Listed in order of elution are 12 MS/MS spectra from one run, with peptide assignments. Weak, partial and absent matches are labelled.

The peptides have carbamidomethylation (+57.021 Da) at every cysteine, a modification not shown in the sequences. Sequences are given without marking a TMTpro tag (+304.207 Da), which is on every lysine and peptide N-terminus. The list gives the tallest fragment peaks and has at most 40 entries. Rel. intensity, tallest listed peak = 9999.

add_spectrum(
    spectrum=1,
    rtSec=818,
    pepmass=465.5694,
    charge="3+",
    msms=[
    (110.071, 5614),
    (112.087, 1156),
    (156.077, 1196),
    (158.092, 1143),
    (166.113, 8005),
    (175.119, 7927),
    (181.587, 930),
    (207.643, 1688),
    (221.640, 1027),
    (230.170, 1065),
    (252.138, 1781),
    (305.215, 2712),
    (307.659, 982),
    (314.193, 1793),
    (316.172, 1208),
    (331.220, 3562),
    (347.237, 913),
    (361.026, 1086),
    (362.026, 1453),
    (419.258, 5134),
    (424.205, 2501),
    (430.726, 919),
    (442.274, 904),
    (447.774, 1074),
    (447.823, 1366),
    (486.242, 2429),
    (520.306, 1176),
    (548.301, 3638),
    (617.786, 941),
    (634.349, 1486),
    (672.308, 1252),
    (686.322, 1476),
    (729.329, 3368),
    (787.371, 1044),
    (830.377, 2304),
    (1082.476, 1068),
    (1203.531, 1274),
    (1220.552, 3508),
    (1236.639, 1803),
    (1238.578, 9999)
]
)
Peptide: NETGGEGDRR
Confidence: secure
Also possible: -
Error: -0.5 ppm
Explained intensity: 53%
Protein: Signal-induced proliferation-associated 1-like protein 2 (Sipa1l2, Q80TE4)
Residues: 415-424
Observed mass: 1393.686 Da
Fragment matches: 112.087 = immonium R-17 | 158.092 = y1-17 | 166.113 = y2^2 | 175.119 = y1 | 252.138 = y4^2 | 305.215 = cleaved tag | 314.193 = y2-17 | 331.220 = y2 | 419.258 = b1 | 424.205 = y8^2 | 486.242 = y4-17 | 520.306 = a2 | 548.301 = b2 | 672.308 = y6-17 | 729.329 = y7-17 | 830.377 = y8-17

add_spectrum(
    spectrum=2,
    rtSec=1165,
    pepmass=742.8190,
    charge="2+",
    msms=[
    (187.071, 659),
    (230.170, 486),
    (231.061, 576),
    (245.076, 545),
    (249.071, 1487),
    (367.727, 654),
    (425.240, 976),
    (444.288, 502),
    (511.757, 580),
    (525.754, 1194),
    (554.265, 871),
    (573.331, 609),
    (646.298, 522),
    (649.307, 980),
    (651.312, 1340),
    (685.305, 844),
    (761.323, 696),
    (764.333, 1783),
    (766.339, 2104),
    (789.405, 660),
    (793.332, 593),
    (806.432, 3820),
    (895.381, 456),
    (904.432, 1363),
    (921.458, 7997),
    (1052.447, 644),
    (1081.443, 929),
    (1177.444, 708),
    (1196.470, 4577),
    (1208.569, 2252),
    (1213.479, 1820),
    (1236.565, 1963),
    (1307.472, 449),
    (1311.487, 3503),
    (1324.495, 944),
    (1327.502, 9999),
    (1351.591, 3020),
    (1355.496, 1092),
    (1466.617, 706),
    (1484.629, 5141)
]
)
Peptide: RETDDEGEDD
Confidence: secure
Also possible: -
Error: -0.0 ppm
Explained intensity: 44%
Protein: Acidic leucine-rich nuclear phosphoprotein 32 family member B (Anp32b, Q9EST5)
Residues: 263-272
Observed mass: 1483.623 Da
Fragment matches: 231.061 = y2-18 | 249.071 = y2 | 525.754 = b6^2 | 554.265 = b7^2 | 573.331 = b2-17 | 789.405 = b4-17 | 806.432 = b4 | 904.432 = b5-17 | 921.458 = b5 | 1208.569 = a8 | 1236.565 = b8 | 1351.591 = b9 | 1484.629 = precursor

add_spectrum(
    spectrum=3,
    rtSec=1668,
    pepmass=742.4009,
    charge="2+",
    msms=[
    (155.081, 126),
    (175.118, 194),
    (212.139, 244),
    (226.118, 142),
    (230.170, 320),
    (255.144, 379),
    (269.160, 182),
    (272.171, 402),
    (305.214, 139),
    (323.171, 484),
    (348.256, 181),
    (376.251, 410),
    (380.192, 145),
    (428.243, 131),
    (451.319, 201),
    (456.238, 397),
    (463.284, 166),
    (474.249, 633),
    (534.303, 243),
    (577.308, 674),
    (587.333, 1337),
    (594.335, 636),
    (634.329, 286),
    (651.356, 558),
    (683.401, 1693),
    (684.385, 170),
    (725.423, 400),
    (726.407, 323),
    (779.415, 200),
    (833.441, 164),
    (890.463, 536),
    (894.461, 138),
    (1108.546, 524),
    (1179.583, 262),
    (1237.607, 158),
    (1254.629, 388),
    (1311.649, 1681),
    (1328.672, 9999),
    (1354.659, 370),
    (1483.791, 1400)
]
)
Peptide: ASQNQGPPQPR
Confidence: secure
Also possible: -
Error: +0.6 ppm
Explained intensity: 25%
Protein: Melanoma-associated antigen D1 (Maged1, Q9QYH6)
Residues: 453-463
Observed mass: 1482.787 Da
Fragment matches: 175.118 = y1 | 255.144 = y2-17 | 272.171 = y2 | 305.214 = cleaved tag | 348.256 = a1 | 376.251 = b1 | 463.284 = b2 | 577.308 = y5-17 | 594.335 = y5 | 634.329 = y6-17 | 651.356 = y6 | 779.415 = y7 | 833.441 = b5 | 890.463 = b6 | 1108.546 = y10 | 1483.791 = precursor

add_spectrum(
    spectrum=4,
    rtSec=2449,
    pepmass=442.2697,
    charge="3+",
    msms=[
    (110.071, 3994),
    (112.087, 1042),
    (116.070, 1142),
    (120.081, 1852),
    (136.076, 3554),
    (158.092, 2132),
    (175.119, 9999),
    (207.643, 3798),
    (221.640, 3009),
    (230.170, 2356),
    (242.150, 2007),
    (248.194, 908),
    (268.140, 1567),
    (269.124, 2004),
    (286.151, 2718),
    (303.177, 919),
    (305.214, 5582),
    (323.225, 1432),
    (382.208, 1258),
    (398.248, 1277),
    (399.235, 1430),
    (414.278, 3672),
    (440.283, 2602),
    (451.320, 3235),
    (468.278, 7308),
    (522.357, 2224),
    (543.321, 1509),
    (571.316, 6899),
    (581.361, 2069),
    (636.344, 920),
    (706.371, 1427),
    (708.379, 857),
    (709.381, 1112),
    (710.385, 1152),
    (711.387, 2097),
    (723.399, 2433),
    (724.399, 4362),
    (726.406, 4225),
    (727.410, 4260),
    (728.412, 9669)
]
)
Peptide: none found
Observed mass: 1323.787 Da

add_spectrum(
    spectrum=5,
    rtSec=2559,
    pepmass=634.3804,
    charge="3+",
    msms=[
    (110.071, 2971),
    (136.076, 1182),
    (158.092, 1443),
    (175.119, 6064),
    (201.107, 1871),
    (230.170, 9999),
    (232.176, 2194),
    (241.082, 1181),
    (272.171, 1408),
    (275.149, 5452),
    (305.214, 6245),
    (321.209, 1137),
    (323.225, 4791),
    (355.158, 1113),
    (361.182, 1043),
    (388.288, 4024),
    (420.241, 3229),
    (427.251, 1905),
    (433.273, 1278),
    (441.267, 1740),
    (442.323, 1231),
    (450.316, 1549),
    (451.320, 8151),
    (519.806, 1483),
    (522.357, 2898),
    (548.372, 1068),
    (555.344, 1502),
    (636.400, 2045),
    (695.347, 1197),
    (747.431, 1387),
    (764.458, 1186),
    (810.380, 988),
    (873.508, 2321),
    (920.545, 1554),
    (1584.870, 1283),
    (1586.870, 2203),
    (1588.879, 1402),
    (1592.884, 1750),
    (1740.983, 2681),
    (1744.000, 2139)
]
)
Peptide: DKEGVQNAK
Confidence: secure
Also possible: -
Error: -0.3 ppm
Explained intensity: 28%
Protein: Hexokinase-1 (Hk1, P17710)
Residues: 401-409
Observed mass: 1900.119 Da
Fragment matches: 305.214 = cleaved tag | 420.241 = b1 | 451.320 = y1 | 519.806 = b4^2 | 522.357 = y2 | 636.400 = y3 | 747.431 = y4-17 | 764.458 = y4 | 920.545 = y6

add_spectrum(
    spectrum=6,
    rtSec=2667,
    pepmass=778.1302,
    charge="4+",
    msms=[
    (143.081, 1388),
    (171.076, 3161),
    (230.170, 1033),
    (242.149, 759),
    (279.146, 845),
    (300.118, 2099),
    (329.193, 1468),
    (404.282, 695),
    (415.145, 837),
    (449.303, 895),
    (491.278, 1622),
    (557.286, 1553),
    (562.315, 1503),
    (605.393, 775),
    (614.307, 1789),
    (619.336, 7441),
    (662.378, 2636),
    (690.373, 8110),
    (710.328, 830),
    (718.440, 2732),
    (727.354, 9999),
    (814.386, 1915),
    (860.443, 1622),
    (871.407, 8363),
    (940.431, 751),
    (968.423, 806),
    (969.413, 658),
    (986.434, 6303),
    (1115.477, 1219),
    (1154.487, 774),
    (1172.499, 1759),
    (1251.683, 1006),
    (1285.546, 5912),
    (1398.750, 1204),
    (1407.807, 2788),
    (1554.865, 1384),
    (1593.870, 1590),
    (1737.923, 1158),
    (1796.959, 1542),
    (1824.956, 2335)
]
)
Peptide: unassigned
Observed mass: 3108.492 Da

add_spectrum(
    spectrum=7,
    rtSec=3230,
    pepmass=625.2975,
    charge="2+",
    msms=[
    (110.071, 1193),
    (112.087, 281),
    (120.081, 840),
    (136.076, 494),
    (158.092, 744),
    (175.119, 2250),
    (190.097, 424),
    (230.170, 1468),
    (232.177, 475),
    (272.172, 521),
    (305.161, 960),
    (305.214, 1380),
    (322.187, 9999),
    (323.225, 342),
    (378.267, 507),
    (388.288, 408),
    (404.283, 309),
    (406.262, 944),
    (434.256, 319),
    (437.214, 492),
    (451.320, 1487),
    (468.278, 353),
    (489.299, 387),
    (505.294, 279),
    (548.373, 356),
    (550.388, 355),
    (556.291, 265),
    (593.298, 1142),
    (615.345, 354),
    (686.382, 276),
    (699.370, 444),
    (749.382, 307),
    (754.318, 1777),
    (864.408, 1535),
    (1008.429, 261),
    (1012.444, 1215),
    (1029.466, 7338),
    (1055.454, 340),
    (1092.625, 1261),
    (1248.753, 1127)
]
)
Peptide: TM(ox)MEDFR
Confidence: uncertain
Also possible: TMM(ox)EDFR (uncertain)
The doubt is over which residue is modified.
Protein: Eukaryotic translation initiation factor 3 subunit B (Eif3b, Q8JZQ9)
Residues: 741-747
Observed mass: 1248.580 Da
Fragment matches, assuming the first: 112.087 = immonium R-17 | 120.081 = immonium F | 158.092 = y1-17 | 175.119 = y1 | 305.161 = y2-17 | 305.214 = cleaved tag | 322.187 = y2 | 378.267 = a1 | 406.262 = b1 | 437.214 = y3 | 489.299 = b2-64 | 593.298 = precursor-64^2 | 749.382 = b4-64 | 864.408 = b5-64

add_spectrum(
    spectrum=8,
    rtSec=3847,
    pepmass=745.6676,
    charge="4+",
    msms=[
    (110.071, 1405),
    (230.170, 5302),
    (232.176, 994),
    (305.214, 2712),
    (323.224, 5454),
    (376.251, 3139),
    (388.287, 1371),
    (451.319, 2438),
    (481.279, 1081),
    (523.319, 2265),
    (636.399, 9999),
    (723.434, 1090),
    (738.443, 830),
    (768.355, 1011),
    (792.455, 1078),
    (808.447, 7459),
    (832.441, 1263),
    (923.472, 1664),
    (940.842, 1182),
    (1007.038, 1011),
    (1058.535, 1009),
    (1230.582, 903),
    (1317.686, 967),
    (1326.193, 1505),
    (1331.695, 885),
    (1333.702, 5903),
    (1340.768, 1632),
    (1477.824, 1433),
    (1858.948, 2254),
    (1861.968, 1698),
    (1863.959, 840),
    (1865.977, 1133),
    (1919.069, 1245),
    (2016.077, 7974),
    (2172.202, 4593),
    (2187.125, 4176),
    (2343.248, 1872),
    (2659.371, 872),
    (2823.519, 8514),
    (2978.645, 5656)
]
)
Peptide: no reliable match
Observed mass: 2978.641 Da

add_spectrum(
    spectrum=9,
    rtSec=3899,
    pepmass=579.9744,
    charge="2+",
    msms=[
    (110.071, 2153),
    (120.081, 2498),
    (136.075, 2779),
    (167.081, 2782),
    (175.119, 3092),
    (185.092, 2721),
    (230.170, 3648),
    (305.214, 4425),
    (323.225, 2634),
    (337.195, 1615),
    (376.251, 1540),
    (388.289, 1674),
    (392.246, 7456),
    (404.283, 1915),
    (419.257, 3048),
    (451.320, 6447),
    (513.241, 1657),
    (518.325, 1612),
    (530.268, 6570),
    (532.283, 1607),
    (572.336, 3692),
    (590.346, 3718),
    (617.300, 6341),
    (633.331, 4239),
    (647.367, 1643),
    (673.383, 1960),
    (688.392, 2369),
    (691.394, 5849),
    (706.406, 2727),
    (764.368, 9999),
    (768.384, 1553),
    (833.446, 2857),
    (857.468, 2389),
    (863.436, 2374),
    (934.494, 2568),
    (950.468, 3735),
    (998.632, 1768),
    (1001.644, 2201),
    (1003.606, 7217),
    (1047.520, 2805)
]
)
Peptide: not identified
Observed mass: 1157.934 Da
Some peaks fit a peptide that may have been co-isolated: SPTTPSVFSPSGNR [z=3] - 175.119 = y1 | 530.268 = y5 | 590.346 = b3 | 617.300 = y6 | 691.394 = b4 | 764.368 = y7 | 863.436 = y8 | 950.468 = y9 | 1047.520 = y10

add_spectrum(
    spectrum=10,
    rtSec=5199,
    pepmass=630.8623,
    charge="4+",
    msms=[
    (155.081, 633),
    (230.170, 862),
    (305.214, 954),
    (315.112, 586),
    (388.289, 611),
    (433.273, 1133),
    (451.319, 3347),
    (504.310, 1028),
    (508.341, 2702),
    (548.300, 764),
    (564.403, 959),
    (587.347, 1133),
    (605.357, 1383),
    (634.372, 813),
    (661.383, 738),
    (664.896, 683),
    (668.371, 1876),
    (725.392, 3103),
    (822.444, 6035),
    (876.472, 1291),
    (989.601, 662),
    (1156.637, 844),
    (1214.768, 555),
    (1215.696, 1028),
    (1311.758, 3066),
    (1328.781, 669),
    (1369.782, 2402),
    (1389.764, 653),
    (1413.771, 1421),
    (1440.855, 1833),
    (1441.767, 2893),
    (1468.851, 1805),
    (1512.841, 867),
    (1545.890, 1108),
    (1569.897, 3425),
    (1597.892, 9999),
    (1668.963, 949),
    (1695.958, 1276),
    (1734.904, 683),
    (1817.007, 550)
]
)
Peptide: QATVGDVNTDRPGLLDLK
Confidence: probable
Also possible: -
Error: -0.1 ppm
Explained intensity: 19%
Protein: Acyl-CoA-binding protein (Dbi, P31786)
Residues: 34-51
Observed mass: 2519.420 Da
Fragment matches: 305.214 = cleaved tag | 433.273 = b1 | 451.319 = y1 | 504.310 = b2 | 564.403 = y2 | 587.347 = b3-18 | 605.357 = b3 | 876.472 = b6 | 1545.890 = y11 | 1817.007 = y14

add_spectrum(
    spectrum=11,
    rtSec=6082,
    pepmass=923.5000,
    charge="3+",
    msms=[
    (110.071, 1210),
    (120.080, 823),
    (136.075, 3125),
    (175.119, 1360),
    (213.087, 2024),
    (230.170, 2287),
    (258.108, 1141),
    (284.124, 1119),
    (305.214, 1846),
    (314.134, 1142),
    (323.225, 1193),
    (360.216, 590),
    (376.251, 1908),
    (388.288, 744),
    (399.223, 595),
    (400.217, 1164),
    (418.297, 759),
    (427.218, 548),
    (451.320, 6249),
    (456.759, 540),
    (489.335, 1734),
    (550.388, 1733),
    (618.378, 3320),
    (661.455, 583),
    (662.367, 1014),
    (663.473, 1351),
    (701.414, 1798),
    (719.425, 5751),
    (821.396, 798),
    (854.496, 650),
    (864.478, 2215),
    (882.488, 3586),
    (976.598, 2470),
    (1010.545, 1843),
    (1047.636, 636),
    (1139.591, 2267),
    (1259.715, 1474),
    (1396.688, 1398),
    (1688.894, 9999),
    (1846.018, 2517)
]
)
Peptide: AIETYQEAADLPDAPTDLVK
Confidence: secure
Also possible: -
Error: +0.2 ppm
Explained intensity: 66%
Protein: Aspartyl/asparaginyl beta-hydroxylase (Asph, Q8BSY0)
Residues: 384-403
Observed mass: 2767.478 Da
Fragment matches: 136.075 = immonium Y | 213.087 = int(PD) | 258.108 = int(QE) | 284.124 = int(PDA) | 305.214 = cleaved tag | 314.134 = int(PTD) | 376.251 = b1 | 427.218 = int(PTDL) | 451.320 = y1 | 489.335 = b2 | 550.388 = y2 | 618.378 = b3 | 663.473 = y3 | 701.414 = b4-18 | 719.425 = b4 | 854.496 = a5 | 864.478 = b5-18 | 882.488 = b5 | 976.598 = y6 | 1010.545 = b6 | 1047.636 = y7 | 1139.591 = b7 | 1259.715 = y9 | 1396.688 = b10

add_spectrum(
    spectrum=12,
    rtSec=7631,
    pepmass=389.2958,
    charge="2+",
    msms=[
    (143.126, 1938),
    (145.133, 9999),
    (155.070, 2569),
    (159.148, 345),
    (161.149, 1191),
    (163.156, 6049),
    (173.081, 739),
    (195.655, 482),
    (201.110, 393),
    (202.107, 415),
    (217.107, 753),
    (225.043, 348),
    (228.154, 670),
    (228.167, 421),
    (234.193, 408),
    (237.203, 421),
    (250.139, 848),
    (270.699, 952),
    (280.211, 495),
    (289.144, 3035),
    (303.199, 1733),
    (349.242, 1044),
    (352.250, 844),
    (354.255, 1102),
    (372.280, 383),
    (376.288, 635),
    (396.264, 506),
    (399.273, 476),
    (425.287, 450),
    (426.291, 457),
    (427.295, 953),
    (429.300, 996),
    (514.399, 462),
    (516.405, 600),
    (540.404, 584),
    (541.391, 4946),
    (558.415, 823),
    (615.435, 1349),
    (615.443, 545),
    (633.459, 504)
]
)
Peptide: not identified
Observed mass: 776.577 Da

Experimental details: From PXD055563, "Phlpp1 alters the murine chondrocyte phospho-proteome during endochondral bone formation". Taxon: Mus musculus. Experimental condition: material: chondrocytes; extract: total protein (unenriched); fraction: 05. Protein cleavage by trypsin. The measurements were made on Orbitrap Fusion Lumos.